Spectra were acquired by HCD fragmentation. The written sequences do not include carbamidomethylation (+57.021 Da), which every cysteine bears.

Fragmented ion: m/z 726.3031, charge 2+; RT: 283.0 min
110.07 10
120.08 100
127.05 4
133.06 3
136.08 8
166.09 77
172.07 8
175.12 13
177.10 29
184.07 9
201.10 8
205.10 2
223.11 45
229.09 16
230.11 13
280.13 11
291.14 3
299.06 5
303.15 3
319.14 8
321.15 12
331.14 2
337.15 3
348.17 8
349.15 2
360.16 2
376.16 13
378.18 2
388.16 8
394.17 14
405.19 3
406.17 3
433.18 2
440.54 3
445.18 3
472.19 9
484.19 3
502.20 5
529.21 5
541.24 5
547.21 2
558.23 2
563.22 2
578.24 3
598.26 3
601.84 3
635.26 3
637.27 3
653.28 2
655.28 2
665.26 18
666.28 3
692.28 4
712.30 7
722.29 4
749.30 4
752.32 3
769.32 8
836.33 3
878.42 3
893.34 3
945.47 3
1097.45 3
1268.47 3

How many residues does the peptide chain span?
18 amino acid residues.

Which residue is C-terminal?
That is phenylalanine (F).

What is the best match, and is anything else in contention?
1. GSGFGGGYGGGGFGGGGF, 99%

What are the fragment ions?
120.08 is Imm-F; 127.05 is b2-H2O; 136.08 is Imm-Y; 166.09 is y1; 172.07 is internal GGG; 184.07 is b3-H2O; 205.10 is y2-H2O; 223.11 is y2; 229.09 is internal GGGG; 280.13 is y3; 319.14 is y4-H2O; 321.15 is a4; 331.14 is b4-H2O; 337.15 is y4; 349.15 is b4; 378.18 is a5; 388.16 is b5-H2O; 394.17 is y5; 406.17 is b5; 445.18 is b6-H2O; 502.20 is b7-H2O; 541.24 is y6; 598.26 is y7; 655.28 is y8; 665.26 is b8-H2O; 712.30 is y9; 722.29 is b9-H2O; 769.32 is y10; 836.33 is b11-H2O; 893.34 is b12-H2O; 1097.45 is b14-H2O

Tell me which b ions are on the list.
b4 and b5.